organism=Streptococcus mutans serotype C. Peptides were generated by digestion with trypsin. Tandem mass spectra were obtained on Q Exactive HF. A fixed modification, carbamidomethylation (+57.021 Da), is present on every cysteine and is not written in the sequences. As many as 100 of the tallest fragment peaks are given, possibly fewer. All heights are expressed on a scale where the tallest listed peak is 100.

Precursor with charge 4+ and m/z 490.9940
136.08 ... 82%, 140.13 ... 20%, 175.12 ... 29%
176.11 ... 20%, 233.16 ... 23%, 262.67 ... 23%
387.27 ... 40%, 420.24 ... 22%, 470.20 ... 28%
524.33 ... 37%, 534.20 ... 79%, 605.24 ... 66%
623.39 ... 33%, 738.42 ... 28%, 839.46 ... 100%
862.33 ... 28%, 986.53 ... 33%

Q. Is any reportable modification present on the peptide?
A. Yes, as follows: oxidation on M1.

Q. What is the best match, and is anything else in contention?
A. M[Oxidation]RDDAQEIFTDVHIVR
Posterior probability: 0.99

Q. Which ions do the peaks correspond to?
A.
m/z 839.46: y7
m/z 534.20: b4
m/z 605.24: b5
m/z 387.27: y3
m/z 524.33: y4
m/z 623.39: y5
m/z 986.53: y8
m/z 175.12: y1
m/z 862.33: b7
m/z 738.42: y6
m/z 470.20: b4-CH4SO
m/z 262.67: y4++
m/z 420.24: y7++

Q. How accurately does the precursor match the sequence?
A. Taking 490.9941 as the calculated m/z, the error equals -0.2 ppm.

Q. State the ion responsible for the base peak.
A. At m/z 839.46: y7, corresponding to the last 7 residues (TDVHIVR), charge 1+.